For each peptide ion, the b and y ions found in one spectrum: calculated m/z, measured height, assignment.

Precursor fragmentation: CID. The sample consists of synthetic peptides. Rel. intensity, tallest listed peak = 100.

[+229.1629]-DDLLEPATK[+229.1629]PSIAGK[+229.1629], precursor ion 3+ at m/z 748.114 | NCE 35
345.197 / 8 = b1
376.276 / 3 = y1
433.297 / 9 = y2
460.224 / 34 = b2
504.334 / 13 = y3
573.308 / 11 = b3
579.884 / 11 = y7++
617.418 / 4 = y4
630.408 / 8 = y8++
665.927 / 2 = y9++
686.392 / 18 = b4
704.450 / 4 = y5
714.453 / 100 = y10++
721.419 / 59 = b9++
769.945 / 6 = b10++
778.974 / 6 = y11++
801.503 / 62 = y6
813.461 / 6 = b11++
815.435 / 52 = b5
835.516 / 10 = y12++
870.003 / 5 = b12++
892.058 / 21 = y13++
905.522 / 5 = b13++
912.488 / 1 = b6
934.032 / 2 = b14++
949.572 / 9 = y14++
983.525 / 6 = b7
1084.572 / 2 = b8
1158.761 / 2 = y7
1427.899 / 3 = y10
1441.830 / 1 = b9

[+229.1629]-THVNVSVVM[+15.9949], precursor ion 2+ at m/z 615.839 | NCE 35
265.122 / 49 = y2
331.218 / 2 = b1
341.198 / 5 = b4++
364.190 / 7 = y3
390.732 / 28 = b5++
434.248 / 12 = b6++
451.222 / 18 = y4
468.277 / 6 = b2
483.782 / 50 = b7++
533.316 / 100 = b8++
550.291 / 7 = y5
567.345 / 13 = b3
664.333 / 6 = y6
681.388 / 8 = b4
763.402 / 2 = y7
780.457 / 38 = b5
867.489 / 17 = b6
966.557 / 76 = b7
1065.625 / 27 = b8

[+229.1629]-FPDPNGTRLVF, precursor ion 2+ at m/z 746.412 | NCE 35
377.239 / 12 = b1
378.239 / 1 = y3
557.796 / 3 = b8++
589.318 / 83 = b3
614.338 / 2 = b9++
663.872 / 10 = b10++
692.409 / 1 = y6
800.414 / 1 = b5
903.505 / 100 = y8
1115.584 / 12 = y10

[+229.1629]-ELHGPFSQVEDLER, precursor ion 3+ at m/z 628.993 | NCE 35
304.162 / 5 = y2
305.182 / 16 = b3++
331.161 / 25 = y5++
333.692 / 24 = b4++
359.213 / 17 = b1
380.695 / 4 = y6++
382.219 / 18 = b5++
417.246 / 49 = y3
444.725 / 6 = y7++
455.753 / 34 = b6++
472.297 / 30 = b2
488.241 / 2 = y8++
499.269 / 17 = b7++
532.273 / 25 = y4
561.775 / 3 = y9++
563.298 / 40 = b8++
609.356 / 100 = b3
610.301 / 45 = y10++
612.832 / 63 = b9++
638.812 / 12 = y11++
661.315 / 89 = y5
666.377 / 51 = b4
677.354 / 20 = b10++
707.341 / 4 = y12++
734.867 / 64 = b11++
760.384 / 64 = y6
763.430 / 5 = b5
791.409 / 7 = b12++
855.930 / 32 = b13++
888.442 / 21 = y7
910.498 / 5 = b6
975.474 / 58 = y8
997.530 / 1 = b7
1122.543 / 11 = y9
1125.589 / 1 = b8
1219.595 / 6 = y10
1224.657 / 5 = b9
1276.617 / 6 = y11

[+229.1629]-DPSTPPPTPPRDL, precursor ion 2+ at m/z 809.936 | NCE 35
345.197 / 62 = b1
442.250 / 2 = b2
446.748 / 2 = y8++
495.274 / 4 = y9++
500.283 / 1 = y4
529.282 / 6 = b3
597.336 / 14 = y5
630.330 / 27 = b4
637.841 / 1 = y12++
686.875 / 9 = b11++
698.383 / 1 = y6
727.382 / 2 = b5
744.388 / 37 = b12++
795.436 / 5 = y7
892.489 / 8 = y8
989.541 / 58 = y9
1022.536 / 15 = b8
1090.589 / 5 = y10
1177.621 / 2 = y11
1274.674 / 100 = y12

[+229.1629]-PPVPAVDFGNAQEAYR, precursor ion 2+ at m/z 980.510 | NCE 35
327.223 / 1 = b1
409.219 / 6 = y3
424.276 / 1 = b2
523.344 / 35 = b3
538.262 / 1 = y4
666.321 / 2 = y5
691.434 / 9 = b5
719.341 / 2 = y13++
737.358 / 4 = y6
790.502 / 11 = b6
817.402 / 1 = y15++
851.401 / 4 = y7
905.529 / 78 = b7
908.422 / 6 = y8
1052.598 / 5 = b8
1055.490 / 100 = y9
1109.619 / 3 = b9
1170.517 / 12 = y10
1223.662 / 5 = b10
1269.586 / 5 = y11
1294.699 / 6 = b11
1340.623 / 4 = y12
1422.758 / 3 = b12
1437.676 / 66 = y13
1536.744 / 3 = y14
1551.800 / 6 = b13
1622.838 / 2 = b14
1633.797 / 20 = y15
1785.901 / 7 = b15

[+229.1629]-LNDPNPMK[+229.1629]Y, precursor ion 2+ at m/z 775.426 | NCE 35
343.254 / 4 = b1
457.297 / 5 = b2
539.339 / 4 = y2
572.324 / 100 = b3
670.380 / 4 = y3
684.889 / 26 = b8++
767.432 / 12 = y4
783.420 / 3 = b5
881.475 / 2 = y5
978.528 / 97 = y6
1011.513 / 2 = b7
1093.555 / 2 = y7
1207.598 / 4 = y8

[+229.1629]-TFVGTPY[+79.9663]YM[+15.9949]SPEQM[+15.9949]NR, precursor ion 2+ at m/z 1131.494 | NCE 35
331.218 / 8 = b1
436.197 / 3 = y3
478.286 / 43 = b2
564.256 / 26 = y4
577.355 / 88 = b3
634.376 / 31 = b4
693.298 / 4 = y5
715.759 / 2 = y10++
735.424 / 100 = b5
764.286 / 2 = y11++
790.351 / 50 = y6
814.810 / 11 = y12++
832.477 / 2 = b6
843.320 / 2 = y13++
877.383 / 27 = y7
966.389 / 3 = y15++
1024.419 / 12 = y8
1075.506 / 16 = b7
1187.482 / 11 = y9
1238.570 / 6 = b8
1385.605 / 12 = b9
1430.512 / 10 = y10
1472.637 / 5 = b10
1527.564 / 90 = y11
1569.690 / 3 = b11
1628.612 / 12 = y12
1685.634 / 30 = y13
1698.732 / 16 = b12
1784.702 / 10 = y14
1826.791 / 4 = b13
1931.770 / 7 = y15
1973.826 / 1 = b14

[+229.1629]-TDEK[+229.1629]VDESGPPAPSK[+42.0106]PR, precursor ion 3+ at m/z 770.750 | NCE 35
272.172 / 1 = y2
331.218 / 1 = b1
446.245 / 18 = b2
466.776 / 3 = b4++
516.310 / 5 = b5++
573.824 / 100 = b6++
626.362 / 12 = y5
638.345 / 11 = b7++
681.861 / 6 = b8++
697.399 / 3 = y6
710.372 / 14 = b9++
758.898 / 5 = b10++
794.452 / 11 = y7
807.425 / 2 = b11++
842.943 / 9 = b12++
868.481 / 4 = y14++
891.505 / 14 = y8
933.002 / 21 = y15++
934.986 / 2 = b14++
948.526 / 9 = y9
990.515 / 6 = y16++
1020.039 / 2 = b15++
1035.558 / 10 = y10
1068.565 / 6 = b16++
1146.641 / 5 = b6
1164.601 / 25 = y11
1279.628 / 3 = y12
1419.737 / 3 = b9

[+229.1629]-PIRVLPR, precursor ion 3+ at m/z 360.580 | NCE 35
136.589 / 2 = y2++
175.119 / 28 = y1
193.132 / 2 = y3++
242.666 / 4 = y4++
272.172 / 76 = y2
298.708 / 98 = b3++
320.716 / 7 = y5++
327.223 / 10 = b1
348.242 / 36 = b4++
377.258 / 5 = y6++
385.256 / 48 = y3
404.784 / 100 = b5++
440.307 / 51 = b2
453.310 / 44 = b6++
484.324 / 85 = y4
695.477 / 2 = b4
808.561 / 1 = b5